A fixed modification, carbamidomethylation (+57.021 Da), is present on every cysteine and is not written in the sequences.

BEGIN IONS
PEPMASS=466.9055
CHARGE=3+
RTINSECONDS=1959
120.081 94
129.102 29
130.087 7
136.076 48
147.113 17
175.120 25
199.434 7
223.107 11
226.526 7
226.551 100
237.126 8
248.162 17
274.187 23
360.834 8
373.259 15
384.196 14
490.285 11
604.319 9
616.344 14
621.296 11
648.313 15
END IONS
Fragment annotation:
147.113	y1 +K
248.162	y2 +T
490.285	y4 +LE
648.313	b5
129.102	y1-H2O
130.087	y1-NH3
120.081	immonium F
Best hit: FTRNEFNLETK
Conf.: almost certain
Modifications: none | Monoisotopic mass: 1397.6939 Da | Error: +0.5 ppm | Explained intensity: 39% | Bonds covered: 4 of 10

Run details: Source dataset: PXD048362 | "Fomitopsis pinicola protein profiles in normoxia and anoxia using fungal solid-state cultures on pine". Derived from Fomitopsis pinicola. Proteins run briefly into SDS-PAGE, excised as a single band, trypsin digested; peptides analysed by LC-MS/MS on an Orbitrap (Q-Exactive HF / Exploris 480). The proteins were cleaved with trypsin. The spectra were recorded on Orbitrap Exploris 480.